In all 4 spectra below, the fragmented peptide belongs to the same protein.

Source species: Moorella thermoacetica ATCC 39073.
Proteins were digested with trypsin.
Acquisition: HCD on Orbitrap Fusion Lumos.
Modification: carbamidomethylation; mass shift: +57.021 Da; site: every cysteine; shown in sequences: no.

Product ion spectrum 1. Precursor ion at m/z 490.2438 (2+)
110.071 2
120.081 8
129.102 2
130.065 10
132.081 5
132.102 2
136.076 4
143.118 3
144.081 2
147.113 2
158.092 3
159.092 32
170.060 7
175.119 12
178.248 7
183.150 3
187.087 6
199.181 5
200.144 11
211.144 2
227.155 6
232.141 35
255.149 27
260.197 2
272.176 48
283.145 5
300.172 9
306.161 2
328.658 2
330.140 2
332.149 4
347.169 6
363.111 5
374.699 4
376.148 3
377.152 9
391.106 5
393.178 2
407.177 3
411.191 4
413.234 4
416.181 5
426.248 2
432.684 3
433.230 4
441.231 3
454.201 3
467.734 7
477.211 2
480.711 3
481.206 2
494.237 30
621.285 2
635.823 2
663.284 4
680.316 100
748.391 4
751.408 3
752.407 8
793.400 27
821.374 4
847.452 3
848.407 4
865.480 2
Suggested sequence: WLWFDGR
Reliability: 99%
Annotation:
110.071 2 unknown
120.081 8 imm F
129.102 2 unknown
130.065 10 unknown
132.081 5 unknown
132.102 2 unknown
136.076 4 unknown
143.118 3 unknown
144.081 2 unknown
147.113 2 unknown
158.092 3 y1-NH3
159.092 32 imm W
170.060 7 unknown
175.119 12 y1
178.248 7 unknown
183.150 3 unknown
187.087 6 unknown
199.181 5 unknown
200.144 11 unknown
211.144 2 unknown
227.155 6 unknown
232.141 35 y2
255.149 27 unknown
260.197 2 unknown
272.176 48 a2
283.145 5 unknown
300.172 9 b2
306.161 2 unknown
328.658 2 unknown
330.140 2 y3-NH3
332.149 4 y5-NH3 2+
347.169 6 y3
363.111 5 unknown
374.699 4 unknown
376.148 3 unknown
377.152 9 unknown
391.106 5 unknown
393.178 2 unknown
407.177 3 unknown
411.191 4 unknown
413.234 4 unknown
416.181 5 unknown
426.248 2 unknown
432.684 3 unknown
433.230 4 unknown
441.231 3 unknown
454.201 3 unknown
467.734 7 unknown
477.211 2 y4-NH3
480.711 3 unknown
481.206 2 unknown
494.237 30 y4
621.285 2 unknown
635.823 2 unknown
663.284 4 y5-NH3
680.316 100 y5
748.391 4 unknown
751.408 3 unknown
752.407 8 unknown
793.400 27 y6
821.374 4 unknown
847.452 3 unknown
848.407 4 unknown
865.480 2 unknown

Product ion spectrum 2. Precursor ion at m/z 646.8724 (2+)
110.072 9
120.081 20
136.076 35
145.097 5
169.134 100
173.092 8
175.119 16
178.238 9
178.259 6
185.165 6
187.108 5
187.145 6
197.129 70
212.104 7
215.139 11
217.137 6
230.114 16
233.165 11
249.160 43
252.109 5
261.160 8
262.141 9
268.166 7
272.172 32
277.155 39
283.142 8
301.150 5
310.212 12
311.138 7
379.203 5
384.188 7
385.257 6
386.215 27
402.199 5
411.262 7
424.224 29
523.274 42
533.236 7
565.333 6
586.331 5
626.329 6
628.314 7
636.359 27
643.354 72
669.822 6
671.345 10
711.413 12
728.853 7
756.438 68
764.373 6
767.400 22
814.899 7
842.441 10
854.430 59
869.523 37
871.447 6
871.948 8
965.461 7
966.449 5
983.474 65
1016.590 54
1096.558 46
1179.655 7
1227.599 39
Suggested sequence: LYFLLGNSPLR
Reliability: 99%
Annotation:
110.072 9 unknown
120.081 20 imm F
136.076 35 imm Y
145.097 5 unknown
169.134 100 unknown
173.092 8 unknown
175.119 16 y1
178.238 9 unknown
178.259 6 unknown
185.165 6 unknown
187.108 5 unknown
187.145 6 unknown
197.129 70 unknown
212.104 7 unknown
215.139 11 unknown
217.137 6 unknown
230.114 16 unknown
233.165 11 unknown
249.160 43 a2
252.109 5 unknown
261.160 8 unknown
262.141 9 unknown
268.166 7 unknown
272.172 32 unknown
277.155 39 b2
283.142 8 unknown
301.150 5 unknown
310.212 12 unknown
311.138 7 unknown
379.203 5 unknown
384.188 7 unknown
385.257 6 y3
386.215 27 unknown
402.199 5 unknown
411.262 7 unknown
424.224 29 b3
523.274 42 unknown
533.236 7 unknown
565.333 6 unknown
586.331 5 y5
626.329 6 y6-NH3
628.314 7 unknown
636.359 27 unknown
643.354 72 y6
669.822 6 unknown
671.345 10 unknown
711.413 12 unknown
728.853 7 unknown
756.438 68 y7
764.373 6 unknown
767.400 22 unknown
814.899 7 unknown
842.441 10 unknown
854.430 59 unknown
869.523 37 y8
871.447 6 unknown
871.948 8 unknown
965.461 7 unknown
966.449 5 unknown
983.474 65 unknown
1016.590 54 y9
1096.558 46 unknown
1179.655 7 y10
1227.599 39 unknown

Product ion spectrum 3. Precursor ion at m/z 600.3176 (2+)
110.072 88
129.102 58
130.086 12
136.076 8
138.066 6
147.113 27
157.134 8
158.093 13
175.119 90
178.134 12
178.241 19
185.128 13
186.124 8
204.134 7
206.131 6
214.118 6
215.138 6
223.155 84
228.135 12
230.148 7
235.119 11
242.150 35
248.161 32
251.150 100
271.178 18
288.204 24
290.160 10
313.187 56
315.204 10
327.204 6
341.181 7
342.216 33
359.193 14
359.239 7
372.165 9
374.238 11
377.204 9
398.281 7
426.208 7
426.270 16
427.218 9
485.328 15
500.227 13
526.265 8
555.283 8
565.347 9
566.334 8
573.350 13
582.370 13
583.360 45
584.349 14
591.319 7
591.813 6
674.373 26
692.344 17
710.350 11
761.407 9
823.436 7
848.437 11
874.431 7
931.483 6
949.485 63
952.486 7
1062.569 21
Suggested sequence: HLTSSPSIETK
Reliability: 99%
Annotation:
110.072 88 imm H
129.102 58 y1-H2O
130.086 12 y1-NH3
136.076 8 unknown
138.066 6 unknown
147.113 27 y1
157.134 8 unknown
158.093 13 unknown
175.119 90 unknown
178.134 12 unknown
178.241 19 unknown
185.128 13 unknown
186.124 8 unknown
204.134 7 unknown
206.131 6 unknown
214.118 6 unknown
215.138 6 int LT
223.155 84 a2
228.135 12 unknown
230.148 7 y2-H2O
235.119 11 unknown
242.150 35 unknown
248.161 32 y2
251.150 100 b2
271.178 18 unknown
288.204 24 unknown
290.160 10 unknown
313.187 56 unknown
315.204 10 unknown
327.204 6 unknown
341.181 7 unknown
342.216 33 unknown
359.193 14 y3-H2O
359.239 7 unknown
372.165 9 unknown
374.238 11 unknown
377.204 9 y3
398.281 7 unknown
426.208 7 unknown
426.270 16 unknown
427.218 9 int PSIE
485.328 15 unknown
500.227 13 unknown
526.265 8 b5
555.283 8 unknown
565.347 9 unknown
566.334 8 unknown
573.350 13 unknown
582.370 13 unknown
583.360 45 unknown
584.349 14 unknown
591.319 7 precursor-H2O 2+
591.813 6 precursor-NH3 2+
674.373 26 y6
692.344 17 b7-H2O
710.350 11 b7
761.407 9 y7
823.436 7 b8
848.437 11 y8
874.431 7 unknown
931.483 6 y9-H2O
949.485 63 y9
952.486 7 b9
1062.569 21 y10

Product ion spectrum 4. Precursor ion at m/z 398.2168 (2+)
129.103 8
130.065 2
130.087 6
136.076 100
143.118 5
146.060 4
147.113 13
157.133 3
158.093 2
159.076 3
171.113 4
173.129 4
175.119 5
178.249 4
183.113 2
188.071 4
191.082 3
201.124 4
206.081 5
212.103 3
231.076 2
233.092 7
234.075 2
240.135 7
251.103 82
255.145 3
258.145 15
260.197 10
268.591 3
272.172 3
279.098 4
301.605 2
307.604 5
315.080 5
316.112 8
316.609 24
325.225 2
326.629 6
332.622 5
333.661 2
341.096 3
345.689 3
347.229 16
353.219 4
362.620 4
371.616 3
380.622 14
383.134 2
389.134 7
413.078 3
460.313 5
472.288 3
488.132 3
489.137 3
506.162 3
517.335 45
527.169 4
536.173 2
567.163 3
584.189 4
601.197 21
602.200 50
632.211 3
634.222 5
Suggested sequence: DYGLSLK
Reliability: 99%
Annotation:
129.103 8 y1-H2O
130.065 2 unknown
130.087 6 y1-NH3
136.076 100 imm Y
143.118 5 int GL-CO
146.060 4 unknown
147.113 13 y1
157.133 3 unknown
158.093 2 unknown
159.076 3 unknown
171.113 4 int GL
173.129 4 int LS-CO
175.119 5 unknown
178.249 4 unknown
183.113 2 int LS-H2O
188.071 4 unknown
191.082 3 unknown
201.124 4 int LS
206.081 5 unknown
212.103 3 unknown
231.076 2 unknown
233.092 7 unknown
234.075 2 unknown
240.135 7 int GLS-H2O
251.103 82 a2
255.145 3 unknown
258.145 15 int GLS
260.197 10 y2
268.591 3 unknown
272.172 3 unknown
279.098 4 b2
301.605 2 unknown
307.604 5 unknown
315.080 5 unknown
316.112 8 unknown
316.609 24 unknown
325.225 2 unknown
326.629 6 unknown
332.622 5 unknown
333.661 2 unknown
341.096 3 unknown
345.689 3 unknown
347.229 16 y3
353.219 4 unknown
362.620 4 unknown
371.616 3 unknown
380.622 14 unknown
383.134 2 unknown
389.134 7 unknown
413.078 3 unknown
460.313 5 y4
472.288 3 unknown
488.132 3 unknown
489.137 3 unknown
506.162 3 unknown
517.335 45 y5
527.169 4 unknown
536.173 2 unknown
567.163 3 unknown
584.189 4 unknown
601.197 21 unknown
602.200 50 unknown
632.211 3 unknown
634.222 5 unknown

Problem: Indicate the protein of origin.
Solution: Uncharacterized protein (Moth_1802, Q2RHI7).

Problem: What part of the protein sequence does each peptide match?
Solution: LYFLLGNSPLR (72-82), HLTSSPSIETK (103-113), WLWFDGR (293-299), DYGLSLK (300-306).

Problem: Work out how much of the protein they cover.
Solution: 36 of the 350 residues, or 10%.